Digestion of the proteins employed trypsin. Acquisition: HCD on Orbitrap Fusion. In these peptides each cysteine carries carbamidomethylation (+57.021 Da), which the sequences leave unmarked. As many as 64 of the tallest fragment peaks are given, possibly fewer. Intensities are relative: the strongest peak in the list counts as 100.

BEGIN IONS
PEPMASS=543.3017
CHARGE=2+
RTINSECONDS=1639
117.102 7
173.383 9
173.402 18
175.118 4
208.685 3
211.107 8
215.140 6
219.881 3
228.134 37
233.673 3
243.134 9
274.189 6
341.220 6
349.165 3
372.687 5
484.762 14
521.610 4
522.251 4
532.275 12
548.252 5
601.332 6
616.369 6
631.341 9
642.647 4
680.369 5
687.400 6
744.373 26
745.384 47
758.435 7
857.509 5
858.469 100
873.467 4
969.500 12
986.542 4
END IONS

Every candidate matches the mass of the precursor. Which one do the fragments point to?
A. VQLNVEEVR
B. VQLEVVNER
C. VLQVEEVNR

The answer is A.

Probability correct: 0.99
What each peak is: 858.469 is y7 | 745.384 is y6 | 228.134 is b2 | 484.762 is y8-H2O²⁺ | 532.275 is y4 | 969.500 is y8-NH3 | 631.341 is y5 | 211.107 is b2-NH3 | 274.189 is y2 | 341.220 is b3 | 986.542 is y8 | 175.118 is y1